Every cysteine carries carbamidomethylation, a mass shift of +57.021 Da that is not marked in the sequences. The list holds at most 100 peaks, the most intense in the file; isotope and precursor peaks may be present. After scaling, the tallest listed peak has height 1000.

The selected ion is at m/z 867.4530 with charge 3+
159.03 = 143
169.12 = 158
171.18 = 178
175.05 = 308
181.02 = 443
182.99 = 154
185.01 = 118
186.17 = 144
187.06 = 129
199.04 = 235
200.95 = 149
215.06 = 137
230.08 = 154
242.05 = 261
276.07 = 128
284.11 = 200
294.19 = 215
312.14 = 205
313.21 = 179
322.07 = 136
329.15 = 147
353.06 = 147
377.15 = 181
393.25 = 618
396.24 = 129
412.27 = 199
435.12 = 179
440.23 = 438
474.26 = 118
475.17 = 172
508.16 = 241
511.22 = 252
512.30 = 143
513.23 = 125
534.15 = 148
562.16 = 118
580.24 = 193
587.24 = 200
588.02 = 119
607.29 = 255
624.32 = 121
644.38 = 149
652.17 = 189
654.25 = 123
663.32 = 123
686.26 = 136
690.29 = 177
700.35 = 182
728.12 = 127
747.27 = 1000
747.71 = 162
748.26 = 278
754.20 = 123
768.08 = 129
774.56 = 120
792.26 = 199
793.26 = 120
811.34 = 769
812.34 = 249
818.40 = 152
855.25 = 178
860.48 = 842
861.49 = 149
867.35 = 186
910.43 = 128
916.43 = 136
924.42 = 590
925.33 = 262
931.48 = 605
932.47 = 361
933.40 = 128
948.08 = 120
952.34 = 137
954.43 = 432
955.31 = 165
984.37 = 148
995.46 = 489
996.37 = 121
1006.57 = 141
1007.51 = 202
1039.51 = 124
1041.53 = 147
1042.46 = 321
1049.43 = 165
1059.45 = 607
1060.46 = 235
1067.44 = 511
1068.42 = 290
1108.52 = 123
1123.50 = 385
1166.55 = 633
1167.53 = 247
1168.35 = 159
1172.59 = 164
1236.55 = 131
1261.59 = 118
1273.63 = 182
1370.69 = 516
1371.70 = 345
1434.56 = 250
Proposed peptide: FKVEESYALVPTLQALGM[Oxidation]VDAFR
Probability correct: 99%
Competing matches: none
Modifications: oxidation on M18
Calculated monoisotopic mass: 2599.3356 Da
Error: +0.6 ppm
Explained intensity: 31%
Bond coverage: 15 of 22
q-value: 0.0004
Residues the ladder does not order: F1-K2, V3-A8, P11-T12
Identified fragments: 175.05: y1, 276.07: b2, 322.07: y2, 393.25: y3, 508.16: y4, 607.29: y5, 754.20: y6, 811.34: y7, 812.34: y7 13C, 924.42: y8, 925.33: y8 13C, 954.43: b8, 955.31: b8 13C, 995.46: y9, 996.37: y9 13C, 1039.51: a9, 1049.43: b9-H2O or y19++, 1067.44: b9, 1068.42: b9 13C, 1123.50: y10, 1166.55: b10, 1167.53: b10 13C, 1236.55: y11

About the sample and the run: Enzymatic digestion was performed using trypsin. Peptide fragmentation: HCD. The fragment scans are low resolution (about ±0.5 m/z).